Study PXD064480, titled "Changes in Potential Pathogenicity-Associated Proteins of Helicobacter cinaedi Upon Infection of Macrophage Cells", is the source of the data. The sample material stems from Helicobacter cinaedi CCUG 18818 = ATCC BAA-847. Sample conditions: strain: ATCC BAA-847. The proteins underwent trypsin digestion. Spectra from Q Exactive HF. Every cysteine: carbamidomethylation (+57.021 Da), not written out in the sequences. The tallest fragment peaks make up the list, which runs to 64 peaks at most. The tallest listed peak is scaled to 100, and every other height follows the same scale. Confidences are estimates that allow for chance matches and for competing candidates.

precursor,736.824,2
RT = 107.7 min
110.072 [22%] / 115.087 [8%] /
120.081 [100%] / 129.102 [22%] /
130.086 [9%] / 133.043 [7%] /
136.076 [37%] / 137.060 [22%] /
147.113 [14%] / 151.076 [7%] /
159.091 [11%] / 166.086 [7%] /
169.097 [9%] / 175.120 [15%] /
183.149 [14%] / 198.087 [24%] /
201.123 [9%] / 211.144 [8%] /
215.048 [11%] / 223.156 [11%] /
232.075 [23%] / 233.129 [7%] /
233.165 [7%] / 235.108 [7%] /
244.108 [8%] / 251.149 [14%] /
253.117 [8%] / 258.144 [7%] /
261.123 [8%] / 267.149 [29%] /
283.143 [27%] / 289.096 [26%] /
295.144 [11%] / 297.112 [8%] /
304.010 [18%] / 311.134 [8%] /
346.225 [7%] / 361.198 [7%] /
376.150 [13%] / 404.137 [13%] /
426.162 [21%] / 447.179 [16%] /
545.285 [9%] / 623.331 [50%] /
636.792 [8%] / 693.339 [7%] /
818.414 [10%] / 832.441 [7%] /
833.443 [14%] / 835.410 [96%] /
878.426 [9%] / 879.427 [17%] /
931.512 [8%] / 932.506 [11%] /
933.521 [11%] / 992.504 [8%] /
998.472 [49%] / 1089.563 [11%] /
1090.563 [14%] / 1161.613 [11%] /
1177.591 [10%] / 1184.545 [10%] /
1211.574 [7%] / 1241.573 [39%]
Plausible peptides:
- ACGWYPDYVWR, very strong
Modifications: only the fixed ones | Chemical formula: C70H89N17O17S | Calculated mass: 1471.6343 Da | Intensity explained: 37% | Precursor neutral mass: 1471.633 Da | Residues whose order the peaks leave open: A1-C2, P6-D7, Y8-V9
Peaks accounted for: y1 = 175.120; y2 = 361.198; y4 = 623.331; y6 = 835.410; y7 = 998.472; y8 = 1184.545; y9 = 1241.573; b2 = 232.075; b3 = 289.096; YPD internal = 376.150; CGW internal = 404.137; C(cam) immonium = 133.043; Y immonium = 136.076; W immonium = 159.091